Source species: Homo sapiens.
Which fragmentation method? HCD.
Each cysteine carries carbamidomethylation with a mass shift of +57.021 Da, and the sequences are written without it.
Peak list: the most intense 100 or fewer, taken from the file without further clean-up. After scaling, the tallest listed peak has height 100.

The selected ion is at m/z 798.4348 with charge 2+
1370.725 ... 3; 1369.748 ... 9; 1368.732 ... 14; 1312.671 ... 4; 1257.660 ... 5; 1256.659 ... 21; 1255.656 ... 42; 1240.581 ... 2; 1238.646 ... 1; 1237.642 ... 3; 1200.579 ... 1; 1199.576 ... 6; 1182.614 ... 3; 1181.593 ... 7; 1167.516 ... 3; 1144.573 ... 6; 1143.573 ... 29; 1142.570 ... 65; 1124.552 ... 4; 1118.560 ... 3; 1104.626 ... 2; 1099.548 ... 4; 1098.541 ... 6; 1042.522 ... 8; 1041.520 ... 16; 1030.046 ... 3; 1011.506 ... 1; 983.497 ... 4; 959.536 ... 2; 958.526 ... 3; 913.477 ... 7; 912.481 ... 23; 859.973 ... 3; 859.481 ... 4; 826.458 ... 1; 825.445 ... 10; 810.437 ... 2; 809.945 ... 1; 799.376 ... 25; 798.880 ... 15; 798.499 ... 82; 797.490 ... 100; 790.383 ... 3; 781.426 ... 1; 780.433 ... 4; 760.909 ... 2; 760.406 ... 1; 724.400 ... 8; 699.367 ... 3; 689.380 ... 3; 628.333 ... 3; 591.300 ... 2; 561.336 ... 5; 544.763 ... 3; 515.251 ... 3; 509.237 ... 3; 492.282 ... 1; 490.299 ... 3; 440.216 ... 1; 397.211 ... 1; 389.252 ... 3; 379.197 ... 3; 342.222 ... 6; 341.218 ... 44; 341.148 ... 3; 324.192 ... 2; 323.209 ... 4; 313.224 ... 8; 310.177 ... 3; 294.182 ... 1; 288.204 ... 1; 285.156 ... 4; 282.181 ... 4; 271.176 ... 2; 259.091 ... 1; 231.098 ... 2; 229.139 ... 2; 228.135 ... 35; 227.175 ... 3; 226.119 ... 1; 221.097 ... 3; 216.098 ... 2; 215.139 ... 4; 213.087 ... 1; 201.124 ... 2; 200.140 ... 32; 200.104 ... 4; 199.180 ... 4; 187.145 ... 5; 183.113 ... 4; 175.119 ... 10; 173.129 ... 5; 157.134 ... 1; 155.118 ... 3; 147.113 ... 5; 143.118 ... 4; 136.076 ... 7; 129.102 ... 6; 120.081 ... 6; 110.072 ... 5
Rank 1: NLLITESTYATTIR [high, 99%]
Mods: none; Calculated monoisotopic mass: 1594.8566 Da; Precursor mass error: -1.0 ppm; Matched intensity: 53%; Organism: Homo sapiens; Neutral mass: 1594.855 Da; Order not fixed by the main ion series: N1-L2
Assignments: 136.076 imm Y, 175.119 y1, 187.145 int(IT-28), 199.180 int(LL-28), 200.140 a2, 213.087 int(TE-18), 215.139 int(IT), 227.175 int(LL), 228.135 b2, 229.139 b2 iso1, 231.098 int(TE), 271.176 y2-17, 288.204 y2, 313.224 a3, 323.209 b3-18, 324.192 b3-17, 341.218 b3, 342.222 b3 iso1, 389.252 y3, 490.299 y4, 561.336 y5, 628.333 y11(2+), 724.400 y6, 825.445 y7, 912.481 y8, 913.477 y8 iso1, 1041.520 y9, 1042.522 y9 iso1, 1124.552 y10-18, 1142.570 y10, 1143.573 y10 iso1, 1144.573 y10 iso2, 1237.642 y11-18, 1238.646 y11-18 iso1, 1255.656 y11, 1256.659 y11 iso1, 1257.660 y11 iso2, 1368.732 y12